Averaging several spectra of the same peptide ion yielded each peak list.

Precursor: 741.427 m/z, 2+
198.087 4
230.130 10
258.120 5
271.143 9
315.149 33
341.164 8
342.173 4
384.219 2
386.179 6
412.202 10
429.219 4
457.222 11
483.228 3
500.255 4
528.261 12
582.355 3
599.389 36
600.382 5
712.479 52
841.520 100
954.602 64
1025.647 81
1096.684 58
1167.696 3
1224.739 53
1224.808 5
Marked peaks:
y(5): 599.389
y(6) +L: 712.479
y(7) +E: 841.520
y(8) +I: 954.602
y(9) +A: 1025.647
y(10) +A: 1096.684
y(11) +A: 1167.696
y(12) +G: 1224.739
b(2) +AW: 258.120
b(3) +G: 315.149
b(4) +A: 386.179
b(5) +A: 457.222
b(6) +A: 528.261
y(5)-NH3: 582.355
a(2): 230.130
int(GAAA): 271.143
y(5) iso1: 600.382
Peptide candidates:
#1 AWGAAAIELPLLTR: firm
Chemical formula: C69H112N18O18; Calculated mass: 1480.8402 Da; Matched intensity: 93%; Bond coverage: 8 of 13; Order taken from the database: A1-W2, P10-R14

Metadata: The biological material was derived from Zea mays. Fragmentation technique: CID.